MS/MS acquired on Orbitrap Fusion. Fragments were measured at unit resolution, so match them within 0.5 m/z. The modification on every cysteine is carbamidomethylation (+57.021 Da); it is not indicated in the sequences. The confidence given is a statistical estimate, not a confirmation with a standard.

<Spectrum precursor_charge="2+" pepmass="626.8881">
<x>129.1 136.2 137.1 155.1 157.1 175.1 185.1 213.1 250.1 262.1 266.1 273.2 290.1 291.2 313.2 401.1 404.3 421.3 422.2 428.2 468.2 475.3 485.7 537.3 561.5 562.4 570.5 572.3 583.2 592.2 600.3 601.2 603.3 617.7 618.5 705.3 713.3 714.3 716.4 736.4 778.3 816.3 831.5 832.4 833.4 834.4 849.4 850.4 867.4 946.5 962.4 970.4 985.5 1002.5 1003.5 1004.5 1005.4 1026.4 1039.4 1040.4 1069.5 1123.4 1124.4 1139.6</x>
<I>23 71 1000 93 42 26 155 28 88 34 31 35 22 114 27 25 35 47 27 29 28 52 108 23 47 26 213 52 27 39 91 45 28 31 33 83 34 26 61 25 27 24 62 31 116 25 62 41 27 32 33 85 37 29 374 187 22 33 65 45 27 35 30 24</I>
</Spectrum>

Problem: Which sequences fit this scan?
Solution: LK[+8.0142]GDDLQAIK[+8.0142]K[+8.0142] (prob. 99%)

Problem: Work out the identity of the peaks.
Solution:
- y_1-H2O, 137.1
- y_9, 1003.5
- y_10^2+, 570.5
- y_9 M+1, 1004.5
- y_2, 291.2
- y_1, 155.1
- b_2, 250.1
- b_8, 849.4
- y_6, 716.4
- y_4, 475.3
- b_8 M+1, 850.4
- y_9-H2O, 985.5
- y_3, 404.3
- y_2-H2O, 273.2
- b_9, 962.4
- y_8, 946.5
- y_5, 603.3
- b_4, 422.2
- y_10, 1139.6
- b_5, 537.3
- b_3-NH3, 290.1

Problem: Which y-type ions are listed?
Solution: y1, y2, y3, y4, y5, y6, y8, y9 and y10.

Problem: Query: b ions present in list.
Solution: b2, b4, b5, b8 and b9.

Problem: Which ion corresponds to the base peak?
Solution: The peak at m/z 137.1 belongs to y_1-H2O, i.e. the last residue (K), charge 1+ after loss of water.